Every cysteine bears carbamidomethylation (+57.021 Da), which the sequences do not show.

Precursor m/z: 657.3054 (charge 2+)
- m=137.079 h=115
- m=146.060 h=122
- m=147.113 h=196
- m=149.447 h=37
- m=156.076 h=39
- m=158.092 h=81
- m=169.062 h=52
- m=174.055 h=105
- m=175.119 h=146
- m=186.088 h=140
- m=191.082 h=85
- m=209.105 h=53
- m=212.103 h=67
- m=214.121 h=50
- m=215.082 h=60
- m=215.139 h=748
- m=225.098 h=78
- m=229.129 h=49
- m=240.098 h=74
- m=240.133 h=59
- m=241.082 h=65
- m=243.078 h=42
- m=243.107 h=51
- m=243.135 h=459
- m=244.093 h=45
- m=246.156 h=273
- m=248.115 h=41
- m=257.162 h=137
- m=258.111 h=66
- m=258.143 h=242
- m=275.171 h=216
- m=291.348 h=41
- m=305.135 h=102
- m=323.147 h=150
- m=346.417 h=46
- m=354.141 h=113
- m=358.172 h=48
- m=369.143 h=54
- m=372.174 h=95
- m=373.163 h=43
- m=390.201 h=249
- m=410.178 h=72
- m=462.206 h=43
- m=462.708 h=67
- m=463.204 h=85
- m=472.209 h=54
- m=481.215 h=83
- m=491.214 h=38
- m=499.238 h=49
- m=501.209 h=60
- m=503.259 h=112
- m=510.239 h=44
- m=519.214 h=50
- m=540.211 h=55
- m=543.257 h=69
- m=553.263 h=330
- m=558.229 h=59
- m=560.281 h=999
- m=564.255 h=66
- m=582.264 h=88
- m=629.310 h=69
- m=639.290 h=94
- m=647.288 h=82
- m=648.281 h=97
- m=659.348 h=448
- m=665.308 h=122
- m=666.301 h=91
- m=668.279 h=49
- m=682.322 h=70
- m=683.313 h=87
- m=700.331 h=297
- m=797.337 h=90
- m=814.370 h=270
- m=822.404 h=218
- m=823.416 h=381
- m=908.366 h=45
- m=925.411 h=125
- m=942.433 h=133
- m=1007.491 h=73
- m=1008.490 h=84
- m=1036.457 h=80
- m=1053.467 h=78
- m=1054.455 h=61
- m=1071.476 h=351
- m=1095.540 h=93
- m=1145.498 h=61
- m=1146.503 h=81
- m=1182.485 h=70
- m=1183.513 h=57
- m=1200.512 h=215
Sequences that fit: {"IEEQNFYDQK": "very high"}
Modifications: none
Calculated mass: 1312.5935 Da
Precursor mass error: +2.1 ppm
Bonds covered: 9 of 9
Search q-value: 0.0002
Precursor neutral mass: 1312.596 Da
Interpreted peaks: 147.113 y1, 275.171 y2, 390.201 y3, 553.263 y4, 700.331 y5, 814.370 y6, 942.433 y7, 1071.476 y8, 1200.512 y9, 243.135 b2, 372.174 b3, 257.162 y2-18, 258.143 y2-17, 682.322 y5-18, 683.313 y5-17, 797.337 y6-17, 925.411 y7-17, 462.708 y7-18(2+), 463.204 y7-17(2+), 1053.467 y8-18, 1054.455 y8-17, 215.139 a2, 240.098 int. EQ-18, 243.107 int. QN, 244.093 int. DQ, 258.111 int. EQ, 540.211 int. NFYD

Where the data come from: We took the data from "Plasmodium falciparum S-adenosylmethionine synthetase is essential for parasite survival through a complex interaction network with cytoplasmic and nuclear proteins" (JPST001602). The sample: organism: Plasmodium falciparum; strain: NF54; extract: streptavidin pull-down of biotinylated proteins; method: nanoLC-MS/MS Orbitrap Exploris 480 DDA positive mode. Enzyme used for proteolysis: trypsin. Fragmented using HCD.